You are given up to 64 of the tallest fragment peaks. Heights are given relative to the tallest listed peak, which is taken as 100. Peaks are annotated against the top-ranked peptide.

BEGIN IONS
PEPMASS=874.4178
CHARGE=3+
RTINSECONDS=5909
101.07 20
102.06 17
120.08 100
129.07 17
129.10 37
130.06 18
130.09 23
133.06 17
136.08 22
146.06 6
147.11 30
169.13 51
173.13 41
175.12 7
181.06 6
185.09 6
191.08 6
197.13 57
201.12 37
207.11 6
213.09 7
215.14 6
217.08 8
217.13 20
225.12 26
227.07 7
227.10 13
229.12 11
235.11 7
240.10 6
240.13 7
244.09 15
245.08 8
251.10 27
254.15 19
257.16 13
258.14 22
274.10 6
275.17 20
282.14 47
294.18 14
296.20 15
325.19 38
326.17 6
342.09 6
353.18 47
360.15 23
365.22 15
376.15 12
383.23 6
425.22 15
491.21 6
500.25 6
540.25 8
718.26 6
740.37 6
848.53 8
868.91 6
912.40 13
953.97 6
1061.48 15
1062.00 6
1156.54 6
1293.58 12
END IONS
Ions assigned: imm(Q) at 101.07, imm(E) at 102.06, imm(F) at 120.08, y(1)-H2O at 129.10, y(1)-NH3 at 130.09, y(1) at 147.11, a(2) at 197.13, b(2)-H2O at 207.11, b(2) at 225.12, a(3) at 254.15, int(SEG) at 274.10, b(3) at 282.14, y(2) at 294.18, a(4) at 325.19, b(4) at 353.18, y(3) at 425.22, b(5) at 500.25, y(4) at 540.25, y(7) at 912.40, y(9) at 1156.54, y(10) at 1293.58
Proposed sequence: [Gln->pyro-Glu]-QIGAFSEGINNLTHMLKEDDMFK, probability 99%
Calculated monoisotopic mass: 2620.2302 Da
Error: +0.5 ppm
Matched intensity: 49%
Backbone bonds with an ion: 11 of 22

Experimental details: Organism: Homo sapiens. SW480 cells treated with KP1537; cytoplasmic protein fraction isolated, digested and analysed by shotgun LC-MS/MS on a Q Exactive. Conditions of this sample: strain: SW480; material: colon carcinoma cells; treatment: KP1537; extract: cytoplasmic fraction; method: shotgun LC-MS/MS, Q Exactive. Protease used: trypsin. The spectra were recorded with HCD fragmentation.